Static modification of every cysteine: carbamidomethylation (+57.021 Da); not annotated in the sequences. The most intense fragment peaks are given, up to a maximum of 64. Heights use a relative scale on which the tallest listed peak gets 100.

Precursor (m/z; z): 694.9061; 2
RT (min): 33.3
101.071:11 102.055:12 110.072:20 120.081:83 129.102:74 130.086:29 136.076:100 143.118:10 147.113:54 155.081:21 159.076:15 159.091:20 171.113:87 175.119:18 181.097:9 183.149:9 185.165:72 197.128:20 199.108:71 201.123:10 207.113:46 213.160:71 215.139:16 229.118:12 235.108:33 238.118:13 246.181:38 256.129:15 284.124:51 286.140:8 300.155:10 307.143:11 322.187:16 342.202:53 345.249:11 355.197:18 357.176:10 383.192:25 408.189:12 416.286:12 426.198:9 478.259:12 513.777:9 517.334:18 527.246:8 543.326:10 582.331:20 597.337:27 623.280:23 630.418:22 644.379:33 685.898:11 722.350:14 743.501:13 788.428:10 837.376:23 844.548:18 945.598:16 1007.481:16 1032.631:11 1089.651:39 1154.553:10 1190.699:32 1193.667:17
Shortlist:
* TPTGSTTILTAVVK 0.99
Theoretical neutral mass: 1387.7922 Da | Explained intensity: 40% | Cleavages seen: 13 of 13 | Protein: Glyceraldehyde-3-phosphate dehydrogenase (gap, C7GDN3) | Protein's organism: Roseburia intestinalis | Observed mass: 1387.798 Da | Order not fixed by the main ion series: none
Peaks accounted for: 147.113 (y1); 246.181 (y2); 345.249 (y3); 416.286 (y4); 517.334 (y5); 630.418 (y6); 743.501 (y7); 844.548 (y8); 945.598 (y9); 1032.631 (y10); 1089.651 (y11); 1190.699 (y12); 644.379 (y13++); 199.108 (b2); 300.155 (b3); 357.176 (b4); 129.102 (y1-H2O); 130.086 (y1-NH3); 181.097 (b2-H2O); 426.198 (b5-H2O); 527.246 (b6-H2O); 171.113 (a2); 685.898 (p-H2O++); 238.118 (PTG-H2O internal); 256.129 (PTG internal)

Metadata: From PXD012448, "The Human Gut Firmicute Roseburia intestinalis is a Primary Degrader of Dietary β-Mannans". Sampled organism(s): Roseburia intestinalis L1-82. Conditions of this sample: strain: L1-82; genome: PRJNA30005; medium: YCFA with 0.5% glucose; time: mid-exponential phase. The proteins underwent trypsin digestion. Data were collected with HCD fragmentation on Q Exactive.